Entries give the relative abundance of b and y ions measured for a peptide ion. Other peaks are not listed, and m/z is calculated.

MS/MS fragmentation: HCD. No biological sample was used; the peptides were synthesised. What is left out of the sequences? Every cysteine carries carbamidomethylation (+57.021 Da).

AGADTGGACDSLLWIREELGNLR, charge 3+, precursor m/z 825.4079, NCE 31
129.066|123 [b2] 175.119|48 [y1]
200.103|114 [b3] 315.130|169 [b4]
416.178|82 [b5] 473.199|39 [b6]
493.773|43 [y8 2+] 530.221|17 [b7]
550.315|54 [y9 2+] 572.352|38 [y5]
601.258|16 [b8] 643.354|144 [y10 2+]
699.896|71 [y11 2+] 701.394|27 [y6]
756.438|48 [y12 2+] 799.954|277 [y13 2+]
830.437|23 [y7] 857.468|226 [y14 2+]
937.483|490 [y15 2+] 973.002|237 [y16 2+]
1001.512|542 [y17 2+] 1030.023|999 [y18 2+]
1080.547|421 [y19 2+] 1138.060|136 [y20 2+]
1173.579|27 [y21 2+]

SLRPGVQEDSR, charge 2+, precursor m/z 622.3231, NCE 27
175.119|27 [y1] 201.123|22 [b2]
262.151|999 [y2] 357.224|125 [b3]
367.177|5 [y6 2+] 377.178|35 [y3]
444.215|26 [y8 2+] 491.751|4 [b9 2+]
506.221|4 [y4] 511.299|2 [b5]
522.265|14 [y9 2+] 535.267|5 [b10 2+]
578.807|5 [y10 2+] 610.367|13 [b6]
634.279|8 [y5] 733.348|4 [y6]
738.426|7 [b7] 790.369|4 [y7]
867.468|26 [b8] 887.422|130 [y8]
982.495|599 [b9] 1069.527|13 [b10]

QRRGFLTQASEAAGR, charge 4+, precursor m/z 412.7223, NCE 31
152.092|22 [y3 2+] 175.119|242 [y1]
187.611|37 [y4 2+] 221.138|9 [b3 2+]
232.140|245 [y2] 249.648|7 [b4 2+]
285.167|11 [b2] 295.648|18 [y6 2+]
303.178|527 [y3] 323.183|51 [b5 2+]
374.215|959 [y4] 379.725|140 [b6 2+]
382.544|35 [b10 3+] 430.248|461 [b7 2+]
441.268|23 [b3] 472.916|29 [b13 3+]
491.923|262 [b14 3+] 494.278|999 [b8 2+]
503.257|527 [y5] 529.796|455 [b9 2+]
573.312|185 [b10 2+] 590.289|281 [y6]
637.834|234 [b11 2+] 661.326|61 [y7]
673.352|22 [b12 2+]

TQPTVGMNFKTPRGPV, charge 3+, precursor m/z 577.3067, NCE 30
118.086|27 [y1] 215.139|82 [y2]
230.114|293 [b2] 272.160|15 [y3]
428.262|8 [y4] 508.288|13 [y9 2+]
525.314|90 [y5] 573.808|15 [y10 2+]
602.319|87 [y11 2+] 626.362|91 [y6]
651.853|125 [y12 2+] 702.377|121 [y13 2+]
750.903|999 [y14 2+] 754.457|59 [y7]
758.390|17 [b14 2+] 806.917|20 [b15 2+]
901.525|25 [y8] 1015.568|28 [y9]
1146.609|12 [y10] 1203.630|41 [y11]
1302.699|11 [y12]

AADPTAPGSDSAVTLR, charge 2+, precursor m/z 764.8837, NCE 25
143.081|12 [b2] 175.119|12 [y1]
258.108|34 [b3] 288.203|5 [y2]
355.161|12 [b4] 389.251|22 [y3]
456.209|45 [b5] 488.319|6 [y4]
501.764|61 [y10 2+] 527.246|343 [b6]
537.283|42 [y11 2+] 559.356|4 [y5]
587.807|4 [y12 2+] 624.299|7 [b7]
636.333|439 [y13 2+] 646.388|22 [y6]
681.320|3 [b8] 693.847|67 [y14 2+]
761.415|14 [y7] 768.352|2 [b9]
848.447|14 [y8] 905.469|29 [y9]
1002.521|999 [y10] 1041.448|3 [b12]
1073.559|78 [y11] 1140.517|9 [b13]
1174.606|37 [y12] 1271.659|38 [y13]
1354.649|3 [b15] 1386.686|6 [y14]

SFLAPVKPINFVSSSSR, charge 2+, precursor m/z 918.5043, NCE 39
175.119|104 [y1] 235.108|988 [b2]
262.151|27 [y2] 348.192|363 [b3]
436.215|41 [y4] 516.282|16 [b5]
523.247|91 [y5] 547.285|14 [y10 2+]
611.333|80 [y11 2+] 622.315|63 [y6]
769.384|81 [y7] 883.427|141 [y8]
996.511|75 [y9] 1093.564|999 [y10]
1221.659|129 [y11] 1320.727|74 [y12]
1417.780|376 [y13] 1488.817|72 [y14]
1601.901|10 [y15]

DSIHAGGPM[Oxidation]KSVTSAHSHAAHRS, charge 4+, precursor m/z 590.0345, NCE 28
106.050|98 [y1] 339.675|182 [y6 2+]
383.191|201 [y7 2+] 441.692|105 [b9 2+]
451.721|115 [y8 2+] 453.209|198 [b4]
470.247|116 [y4] 505.740|119 [b10 2+]
524.246|294 [b5] 541.284|159 [y5]
549.256|144 [b11 2+] 581.279|846 [y11 2+]
598.790|113 [b12 2+] 611.964|551 [y18 3+]
629.964|149 [b19 3+] 630.813|480 [y12 2+]
635.643|696 [y19 3+] 638.289|132 [b7]
674.329|999 [y13 2+] 681.329|776 [y20 3+]
738.377|158 [y14 2+] 882.377|179 [b9]